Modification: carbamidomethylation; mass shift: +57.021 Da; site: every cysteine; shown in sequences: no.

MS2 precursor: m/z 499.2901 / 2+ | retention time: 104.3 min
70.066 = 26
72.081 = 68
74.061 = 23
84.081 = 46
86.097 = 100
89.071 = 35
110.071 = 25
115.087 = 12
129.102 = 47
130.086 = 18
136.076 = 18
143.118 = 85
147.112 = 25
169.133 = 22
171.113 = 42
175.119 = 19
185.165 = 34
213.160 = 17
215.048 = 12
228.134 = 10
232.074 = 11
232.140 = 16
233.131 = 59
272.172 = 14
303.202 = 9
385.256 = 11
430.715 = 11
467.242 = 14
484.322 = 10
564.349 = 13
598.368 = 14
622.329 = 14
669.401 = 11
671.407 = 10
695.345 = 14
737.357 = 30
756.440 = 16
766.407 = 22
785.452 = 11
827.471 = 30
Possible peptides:
1. AVASANVLPR	0.90
Modified residues: none | Calculated mass: 996.5716 Da | Error: -6.0 ppm | Share of listed intensity explained: 48% | Cleavages seen: 8 of 9 | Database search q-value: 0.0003 | Protein match: Sperm-associated antigen 6 (TRIADDRAFT_50106, B3RQJ5) | Protein positions: 373-382 | Neutral mass: 996.566 Da | Residues whose order the peaks leave open: A1-V2
Fragment ions:
m/z 175.119: y1+ +R
m/z 272.172: y2+ +P
m/z 385.256: y3+ +L
m/z 484.322: y4+ +V
m/z 598.368: y5+ +N
m/z 669.401: y6+ +A
m/z 756.440: y7+ +S
m/z 827.471: y8+ +A
m/z 171.113: b2+ +AV
m/z 143.118: a2+
m/z 185.165: VL-CO internal
m/z 213.160: VL internal
m/z 70.066: imm(P)
m/z 72.081: imm(V)
m/z 86.097: imm(L/I)

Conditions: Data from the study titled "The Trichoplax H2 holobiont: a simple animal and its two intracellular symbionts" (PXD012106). The sample material stems from Trichoplax sp. H2. Sample conditions: material: whole animals. The protease here was trypsin. Fragmentation: HCD; instrument: Q Exactive.